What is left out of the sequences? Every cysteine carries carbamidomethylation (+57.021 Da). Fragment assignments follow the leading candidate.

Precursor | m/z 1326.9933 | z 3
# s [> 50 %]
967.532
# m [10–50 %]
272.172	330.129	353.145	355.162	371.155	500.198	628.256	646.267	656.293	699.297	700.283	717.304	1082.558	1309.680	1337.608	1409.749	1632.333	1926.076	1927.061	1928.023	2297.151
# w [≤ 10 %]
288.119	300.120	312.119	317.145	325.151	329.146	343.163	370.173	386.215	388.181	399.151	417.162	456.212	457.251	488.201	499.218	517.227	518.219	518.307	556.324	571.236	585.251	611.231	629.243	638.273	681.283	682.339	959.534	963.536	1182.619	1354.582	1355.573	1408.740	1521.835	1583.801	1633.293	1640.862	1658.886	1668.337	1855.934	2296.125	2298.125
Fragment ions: 272.172 is y2 +PR, 386.215 is y3 +N, 457.251 is y4 +A, 556.324 is y5 +V, 967.532 is y9, 1082.558 is y10 +D, 1309.680 is y12 +QV, 1408.740 is y13 +V, 1521.835 is y14 +L, 1658.886 is y15 +H, 1926.076 is y18 +PGI, 963.536 is y18^2, 317.145 is b3 +QTS, 388.181 is b4 +A, 517.227 is b5 +E, 646.267 is b6 +E, 717.304 is b7 +A, 300.120 is b3-NH3, 370.173 is b4-H2O, 371.155 is b4-NH3, 499.218 is b5-H2O, 500.198 is b5-NH3, 628.256 is b6-H2O, 629.243 is b6-NH3, 699.297 is b7-H2O, 700.283 is b7-NH3, 1354.582 is b14-H2O, 1355.573 is b14-NH3, 288.119 is int. SAE, 312.119 is int. AEE-H2O, 325.151 is int. ENV-H2O, 330.129 is int. AEE, 343.163 is int. ENV, 355.162 is int. PAAD, 417.162 is int. SAEE, 456.212 is int. PAADT, 518.307 is int. PGIHL, 585.251 is int. PAADTE, 682.339 is int. PELENV, 1409.749 is y13 isotope
Possible identities:
* QTSAEEAPAADTEAPELENVPGIHLVQVDPNSIVANPR [probable]
Molecular formula: C170H272N48O62
Theoretical neutral mass: 3977.9607 Da
Matched intensity: 73%
Bond coverage: 16 of 37
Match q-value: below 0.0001
Measured neutral mass: 3977.958 Da

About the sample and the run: Organism of origin: Microbacterium sp. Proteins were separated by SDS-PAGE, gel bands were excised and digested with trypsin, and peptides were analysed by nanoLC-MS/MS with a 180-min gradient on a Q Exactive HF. Sample details: strain: HG3. The digestion used trypsin. Which instrument? Q Exactive HF.